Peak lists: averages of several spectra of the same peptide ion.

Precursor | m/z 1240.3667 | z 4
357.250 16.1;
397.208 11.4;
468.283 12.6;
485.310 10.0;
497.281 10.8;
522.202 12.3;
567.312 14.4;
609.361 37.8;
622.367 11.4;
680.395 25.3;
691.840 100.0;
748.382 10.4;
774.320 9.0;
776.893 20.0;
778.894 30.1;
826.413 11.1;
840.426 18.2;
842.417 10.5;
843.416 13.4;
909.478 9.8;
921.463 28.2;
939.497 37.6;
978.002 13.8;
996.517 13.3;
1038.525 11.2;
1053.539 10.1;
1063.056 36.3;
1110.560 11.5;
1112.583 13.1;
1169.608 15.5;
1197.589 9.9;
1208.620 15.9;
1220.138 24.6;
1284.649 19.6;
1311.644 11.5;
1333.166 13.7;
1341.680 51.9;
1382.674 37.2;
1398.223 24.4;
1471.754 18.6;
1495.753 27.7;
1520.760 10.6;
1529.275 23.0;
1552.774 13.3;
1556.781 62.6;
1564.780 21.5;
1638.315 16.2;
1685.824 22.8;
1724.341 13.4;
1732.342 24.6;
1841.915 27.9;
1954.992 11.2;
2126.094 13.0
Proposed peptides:
  LPDAVIAC(+57.02)VGGGSNAIGMFADFINETNVGLIGVEPGGHGIETGEHGAPLK, probability 0.80
  PLDAVIAC(+57.02)VGGGSNAIGMFADFINETNVGLIGVEPGGHGIETGEHGAPLK, probability 0.20
Annotated peaks under the best match:
- y16, 1556.78
- y27++, 1341.68
- b6, 609.36
- b9, 939.50
- b15, 1382.67
- y22++, 1063.06
- y16++, 778.89
- y19++, 921.46
- y19, 1841.92
- b16, 1495.75
- b7, 680.40
- y25++, 1220.14
- y34++, 1732.34
- y28++, 1398.22
- y30++, 1529.28
- y17, 1685.82
- y31++, 1564.78
- y26++, 1284.65
- y29++, 1471.75
- b8, 840.43
- y32++, 1638.32
- y3, 357.25
- y12, 1208.62
- y24++, 1169.61
- internal PDAVIA, 567.31
- y20++, 978.00
- y27-NH3++, 1333.17
- y17++, 843.42
- b17, 1552.77
- b10, 996.52
- y23++, 1112.58
- y5-NH3, 468.28
- b12, 1110.56
- b14, 1311.64
- b4, 397.21
- y6, 622.37
- y20, 1954.99
- y10, 1038.53
- y30-NH3++, 1520.76
- b11, 1053.54
- y5, 485.31
- b13, 1197.59
- y9, 909.48

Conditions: The sample originates from Escherichia coli. The spectra were recorded with HCD fragmentation.